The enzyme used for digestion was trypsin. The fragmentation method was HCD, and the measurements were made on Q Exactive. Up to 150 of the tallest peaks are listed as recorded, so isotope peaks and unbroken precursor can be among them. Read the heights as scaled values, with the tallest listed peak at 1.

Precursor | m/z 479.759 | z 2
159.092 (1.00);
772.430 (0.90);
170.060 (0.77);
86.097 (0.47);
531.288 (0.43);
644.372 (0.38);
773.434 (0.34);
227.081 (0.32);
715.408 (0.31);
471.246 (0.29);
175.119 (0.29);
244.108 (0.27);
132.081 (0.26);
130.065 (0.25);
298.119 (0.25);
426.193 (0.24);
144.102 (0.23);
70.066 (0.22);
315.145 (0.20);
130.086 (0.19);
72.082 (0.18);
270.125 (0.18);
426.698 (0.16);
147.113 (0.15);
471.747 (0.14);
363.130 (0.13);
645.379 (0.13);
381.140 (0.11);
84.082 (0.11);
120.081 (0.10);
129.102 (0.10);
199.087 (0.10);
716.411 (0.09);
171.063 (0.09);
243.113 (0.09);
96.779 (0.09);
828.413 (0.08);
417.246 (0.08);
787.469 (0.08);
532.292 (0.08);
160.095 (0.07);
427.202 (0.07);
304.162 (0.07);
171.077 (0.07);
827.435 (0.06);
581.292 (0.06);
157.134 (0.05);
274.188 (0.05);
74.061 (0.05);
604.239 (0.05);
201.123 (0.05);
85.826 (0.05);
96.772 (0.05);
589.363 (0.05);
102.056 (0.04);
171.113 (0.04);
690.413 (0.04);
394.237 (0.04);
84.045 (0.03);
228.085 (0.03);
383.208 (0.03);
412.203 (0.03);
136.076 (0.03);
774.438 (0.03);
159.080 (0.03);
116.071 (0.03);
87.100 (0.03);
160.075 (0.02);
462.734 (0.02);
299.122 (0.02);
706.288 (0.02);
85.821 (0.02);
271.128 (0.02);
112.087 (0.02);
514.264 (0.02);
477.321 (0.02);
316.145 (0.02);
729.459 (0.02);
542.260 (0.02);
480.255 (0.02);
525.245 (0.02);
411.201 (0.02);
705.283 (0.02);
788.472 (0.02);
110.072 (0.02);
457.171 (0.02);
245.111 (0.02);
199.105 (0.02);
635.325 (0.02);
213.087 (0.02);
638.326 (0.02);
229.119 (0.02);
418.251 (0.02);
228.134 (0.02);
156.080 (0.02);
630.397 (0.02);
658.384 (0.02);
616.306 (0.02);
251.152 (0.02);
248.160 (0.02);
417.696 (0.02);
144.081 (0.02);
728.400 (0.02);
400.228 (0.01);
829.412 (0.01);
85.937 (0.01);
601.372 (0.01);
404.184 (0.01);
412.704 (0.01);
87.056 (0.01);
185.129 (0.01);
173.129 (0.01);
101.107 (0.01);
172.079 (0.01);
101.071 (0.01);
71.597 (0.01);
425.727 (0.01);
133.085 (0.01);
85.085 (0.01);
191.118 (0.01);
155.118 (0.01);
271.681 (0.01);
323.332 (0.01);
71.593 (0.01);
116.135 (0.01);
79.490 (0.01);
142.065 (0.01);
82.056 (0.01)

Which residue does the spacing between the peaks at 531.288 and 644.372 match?
The peaks are 113.084 apart, matching leucine or isoleucine (L/I) with residue mass 113.084.

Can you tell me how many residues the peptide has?
8 residues long.

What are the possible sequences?
  WGAINLER - very strong

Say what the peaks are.
y1: 175.119
y2: 304.162
y3: 417.246
y4: 531.288
y5: 644.372
y6: 715.408
y7: 772.430
b2: 244.108
b3: 315.145
y4-NH3: 514.264
b5-NH3: 525.245
b6-NH3: 638.326
prec-NH3++: 471.246
internal AI-CO: 157.134
internal AI: 185.129
internal IN: 228.134
imm. E-H2O: 84.045
imm. L/I: 86.097
imm. N: 87.056
imm. E: 102.056
imm. R-NH3: 112.087
imm. W: 159.092
imm. L/I 13C: 87.100
imm. W 13C: 160.095
b2 13C: 245.111
b3 13C: 316.145
y3 13C: 418.251
prec-NH3++ 13C: 471.747
y4 13C: 532.292
y5 13C: 645.379
y6 13C: 716.411
y7 13C: 773.434
y7 13C2: 774.438

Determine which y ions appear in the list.
y1, y2, y3, y4, y5, y6 and y7.

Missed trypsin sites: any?
None were missed.

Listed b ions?
b2 and b3.

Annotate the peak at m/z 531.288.
m/z 531.288 is labelled y4, which refers to the last 4 residues (NLER), charge 1+.